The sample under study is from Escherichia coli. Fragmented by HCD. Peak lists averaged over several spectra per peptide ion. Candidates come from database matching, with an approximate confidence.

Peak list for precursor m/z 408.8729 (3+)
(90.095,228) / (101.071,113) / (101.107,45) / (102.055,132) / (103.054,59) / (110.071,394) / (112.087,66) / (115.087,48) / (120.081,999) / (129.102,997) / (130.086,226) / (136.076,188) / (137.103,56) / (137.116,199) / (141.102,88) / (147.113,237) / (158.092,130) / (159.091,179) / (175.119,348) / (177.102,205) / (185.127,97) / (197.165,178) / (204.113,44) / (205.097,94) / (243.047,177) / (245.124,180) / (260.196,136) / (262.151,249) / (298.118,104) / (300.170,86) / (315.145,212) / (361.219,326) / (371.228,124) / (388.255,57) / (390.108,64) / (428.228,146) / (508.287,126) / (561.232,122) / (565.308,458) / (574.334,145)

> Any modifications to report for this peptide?
No, none.

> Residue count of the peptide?
Peptide length = 11 residues.

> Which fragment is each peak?
175.119: y1, 262.151: y2, 361.219: y3, 508.287: y4, 565.308: y5, 561.232: b5, 158.092: y1-NH3, 245.124: y2-NH3, 101.107: a1, 102.055: imm E, 112.087: imm R-NH3, 120.081: imm F

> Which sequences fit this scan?
  KACEEVGFVSR (99%)

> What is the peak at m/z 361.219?
Ion: y3. m/z: 361.219. Corresponds to the last 3 residues (VSR), charge 1+.

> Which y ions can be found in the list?
y1, y2, y3, y4 and y5.

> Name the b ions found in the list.
b5.

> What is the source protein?
Bifunctional protein FolD (folD, P24186), residues 56 to 66.